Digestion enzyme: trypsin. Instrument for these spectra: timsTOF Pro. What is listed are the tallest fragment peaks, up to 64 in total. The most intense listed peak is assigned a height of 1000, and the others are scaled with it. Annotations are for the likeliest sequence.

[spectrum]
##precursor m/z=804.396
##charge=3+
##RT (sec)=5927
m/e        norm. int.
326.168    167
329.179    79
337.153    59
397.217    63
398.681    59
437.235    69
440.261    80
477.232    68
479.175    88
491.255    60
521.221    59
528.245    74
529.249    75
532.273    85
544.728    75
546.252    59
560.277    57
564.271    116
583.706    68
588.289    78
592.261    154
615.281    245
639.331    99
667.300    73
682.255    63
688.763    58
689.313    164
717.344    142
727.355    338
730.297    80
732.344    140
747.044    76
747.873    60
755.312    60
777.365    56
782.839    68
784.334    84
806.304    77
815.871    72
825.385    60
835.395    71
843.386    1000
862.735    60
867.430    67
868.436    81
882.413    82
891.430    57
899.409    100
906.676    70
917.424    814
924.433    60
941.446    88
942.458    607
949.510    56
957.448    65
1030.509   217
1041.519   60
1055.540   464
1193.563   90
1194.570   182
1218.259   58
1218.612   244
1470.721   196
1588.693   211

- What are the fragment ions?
  int PID at 326.168, int AEDY at 479.175, y4 at 528.245, b5 at 592.261, y5 at 615.281, b6 at 689.313, y12++ at 747.873, y7-H2O at 825.385, y7 at 843.386, b8-H2O at 899.409, b8 at 917.424, y8 at 942.458, b9 at 1030.509, y9 at 1055.540, b10 at 1193.563, y10 at 1218.612

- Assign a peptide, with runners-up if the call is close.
  * LAEDYPIDLYYLVDLSYSMK	confident

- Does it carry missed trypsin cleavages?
  No site was missed.

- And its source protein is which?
  Integrin beta (ITB1, C0HBK5, Salmo salar), residues 148 to 167.

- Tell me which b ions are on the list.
  b5, b6, b8, b9 and b10.